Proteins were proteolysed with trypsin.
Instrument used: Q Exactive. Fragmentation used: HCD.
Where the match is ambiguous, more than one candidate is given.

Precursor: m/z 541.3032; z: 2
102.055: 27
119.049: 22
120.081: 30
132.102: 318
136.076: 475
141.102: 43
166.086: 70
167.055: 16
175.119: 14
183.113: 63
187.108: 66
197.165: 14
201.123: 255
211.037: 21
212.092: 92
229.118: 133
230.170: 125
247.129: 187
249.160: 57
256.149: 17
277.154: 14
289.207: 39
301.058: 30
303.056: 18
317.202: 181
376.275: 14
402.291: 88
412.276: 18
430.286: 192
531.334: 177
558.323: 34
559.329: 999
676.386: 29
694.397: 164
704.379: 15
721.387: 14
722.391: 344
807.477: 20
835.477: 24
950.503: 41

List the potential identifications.
  [TMT6plex]-SLEYLDL (prob. 0.99)

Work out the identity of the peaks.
{"imm E": 102.055, "y1": 132.102, "imm Y": 136.076, "y2-H2O": 229.118, "whole tag": 230.170, "y2": 247.129, "int(YL-CO)": 249.160, "int(YL)": 277.154, "a1": 289.207, "b1": 317.202, "a2": 402.291, "b2-H2O": 412.276, "b2": 430.286, "a3": 531.334, "b3": 559.329, "a4": 694.397, "b4-H2O": 704.379, "b4": 722.391, "a5": 807.477, "b5": 835.477, "b6": 950.503}